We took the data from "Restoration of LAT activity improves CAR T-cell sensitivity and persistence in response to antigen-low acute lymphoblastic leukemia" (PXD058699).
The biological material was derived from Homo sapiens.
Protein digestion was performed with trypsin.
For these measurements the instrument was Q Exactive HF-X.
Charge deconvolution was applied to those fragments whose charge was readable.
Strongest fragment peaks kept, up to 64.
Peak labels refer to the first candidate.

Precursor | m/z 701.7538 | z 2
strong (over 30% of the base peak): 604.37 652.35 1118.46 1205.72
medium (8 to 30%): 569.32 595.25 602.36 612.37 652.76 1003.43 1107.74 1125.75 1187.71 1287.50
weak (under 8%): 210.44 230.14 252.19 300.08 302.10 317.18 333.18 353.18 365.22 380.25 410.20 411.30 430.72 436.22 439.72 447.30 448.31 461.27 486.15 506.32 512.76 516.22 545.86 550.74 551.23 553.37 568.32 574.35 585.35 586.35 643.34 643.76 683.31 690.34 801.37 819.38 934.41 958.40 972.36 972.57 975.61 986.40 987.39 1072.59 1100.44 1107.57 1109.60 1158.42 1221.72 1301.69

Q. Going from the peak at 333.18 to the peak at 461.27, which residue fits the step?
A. The step is 128.09; lysine (K) has residue mass 128.09 and matches it.

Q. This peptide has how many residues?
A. Peptide length = 12 residues.

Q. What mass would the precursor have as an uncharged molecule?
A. 1401.493 Da, the result of (m/z minus 1.00728) times 2.

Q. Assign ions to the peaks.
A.
333.18 → y_3 +GEK
461.27 → y_4 +K
690.34 → y_6 +ND
819.38 → y_7 +E
934.41 → y_8 +D
302.10 → b_3 +DAD
801.37 → y_7-H2O
1003.43 → y_9-H3PO4
1118.46 → y_10-H3PO4
595.25 → y_11-H3PO4++
486.15 → b_5-H3PO4
972.36 → b_9-H3PO4
1158.42 → b_11-H3PO4

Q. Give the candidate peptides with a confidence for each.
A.
* DADS[+79.9663]DENDKGEK | almost certain, 99%

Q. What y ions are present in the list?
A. y3, y4, y6, y7 and y8.